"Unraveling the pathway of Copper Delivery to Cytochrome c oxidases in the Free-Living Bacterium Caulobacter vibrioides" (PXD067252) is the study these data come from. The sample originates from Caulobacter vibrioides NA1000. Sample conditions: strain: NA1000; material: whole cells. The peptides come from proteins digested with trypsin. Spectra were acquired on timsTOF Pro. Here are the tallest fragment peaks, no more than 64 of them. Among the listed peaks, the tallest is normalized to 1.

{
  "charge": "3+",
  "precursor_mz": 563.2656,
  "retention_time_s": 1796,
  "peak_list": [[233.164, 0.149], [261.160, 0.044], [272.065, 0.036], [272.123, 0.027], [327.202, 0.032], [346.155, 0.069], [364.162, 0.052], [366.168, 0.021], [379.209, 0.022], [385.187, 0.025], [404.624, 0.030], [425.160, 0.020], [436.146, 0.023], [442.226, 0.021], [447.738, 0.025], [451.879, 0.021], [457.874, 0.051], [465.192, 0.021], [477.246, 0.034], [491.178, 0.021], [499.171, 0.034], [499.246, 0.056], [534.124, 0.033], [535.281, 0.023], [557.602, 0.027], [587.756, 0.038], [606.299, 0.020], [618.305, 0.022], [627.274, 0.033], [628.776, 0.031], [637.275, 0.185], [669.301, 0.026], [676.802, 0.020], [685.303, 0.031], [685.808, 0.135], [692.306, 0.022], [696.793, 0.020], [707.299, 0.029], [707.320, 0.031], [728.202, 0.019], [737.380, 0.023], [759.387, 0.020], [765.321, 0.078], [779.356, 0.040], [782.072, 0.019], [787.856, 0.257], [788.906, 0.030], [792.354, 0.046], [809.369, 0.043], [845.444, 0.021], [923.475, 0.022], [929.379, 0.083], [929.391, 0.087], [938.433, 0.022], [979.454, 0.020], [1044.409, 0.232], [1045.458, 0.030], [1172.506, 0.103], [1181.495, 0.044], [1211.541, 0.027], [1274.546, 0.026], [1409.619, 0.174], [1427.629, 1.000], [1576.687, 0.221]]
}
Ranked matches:
* IFGPTKDYEC(cam)LC(cam)GK	firm
Formula: C74H114N18O23S2; Calculated mass: 1686.7746 Da; Precursor error: +0.2 ppm; Share of listed intensity explained: 63%; Bond coverage: 9 of 13; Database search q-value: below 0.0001; From protein: DNA-directed RNA polymerase subunit beta' (rpoC, Q9AAU1); Protein positions: 62-75; Neutral mass: 1686.775 Da; Order taken from the database: P4-T5, Y8-E9, C12-K14
Annotated peaks: 233.164 a2 | 261.160 b2 | 327.202 int. PTK | 346.155 y3-18 | 364.162 y3 | 442.226 int. PTKD | 465.192 y7(2+) | 477.246 y4 | 628.776 y10-17(2+) | 637.275 y5 | 676.802 y11-18(2+) | 685.808 y11(2+) | 787.856 y13(2+) | 929.391 y7 | 1044.409 y8 | 1172.506 y9 | 1211.541 b10 | 1409.619 y12-18 | 1427.629 y12